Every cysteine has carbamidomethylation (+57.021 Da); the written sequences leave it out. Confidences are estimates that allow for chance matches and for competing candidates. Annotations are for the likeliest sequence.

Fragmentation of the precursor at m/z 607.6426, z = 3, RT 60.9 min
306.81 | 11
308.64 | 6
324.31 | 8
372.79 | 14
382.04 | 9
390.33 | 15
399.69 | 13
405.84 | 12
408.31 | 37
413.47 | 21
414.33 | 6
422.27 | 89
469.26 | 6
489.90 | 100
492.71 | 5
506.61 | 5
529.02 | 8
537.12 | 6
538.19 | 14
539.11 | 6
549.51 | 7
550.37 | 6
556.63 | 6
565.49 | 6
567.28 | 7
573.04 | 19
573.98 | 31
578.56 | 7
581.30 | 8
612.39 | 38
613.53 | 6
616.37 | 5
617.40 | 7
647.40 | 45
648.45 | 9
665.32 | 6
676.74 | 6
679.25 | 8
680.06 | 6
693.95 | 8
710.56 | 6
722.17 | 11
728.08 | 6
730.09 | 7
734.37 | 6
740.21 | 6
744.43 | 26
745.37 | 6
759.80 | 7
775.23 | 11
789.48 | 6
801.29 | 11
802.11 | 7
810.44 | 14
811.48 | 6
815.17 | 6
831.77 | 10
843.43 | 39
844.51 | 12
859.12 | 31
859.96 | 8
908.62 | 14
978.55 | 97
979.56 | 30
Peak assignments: b6 2+ = 372.79; y6 2+ = 405.84; b7-H2O 2+ = 413.47; b7 2+ = 422.27; b4 = 469.26; y8 2+ = 489.90; b5 = 616.37; y5 = 647.40; y5 13C = 648.45; b6 = 744.43; b6 13C = 745.37; y6 = 810.44; y6 13C = 811.48; b7 = 843.43; b7 13C = 844.51; y8 = 978.55; y8 13C = 979.56
First choice: AHLFM(ox)QVPAYPEVFR
Assignment confidence: 0.99
PTMs: oxidation on M5
Share of listed intensity explained: 52%
Backbone bonds with an ion: 6 of 14
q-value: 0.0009
Observed mass: 1819.906 Da
Order taken from the database: A1-F4, P8-A9, P11-R15

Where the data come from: The study's record names Mus musculus and Rattus norvegicus. Conditions of this sample: material: brain membrane fraction; treatment: affinity purification with anti-NRX1A; method: Orbitrap Elite, CID top10. Digestion enzyme: trypsin. Ion dissociation was performed by CID. Fragments were measured at unit resolution, so match them within 0.5 m/z.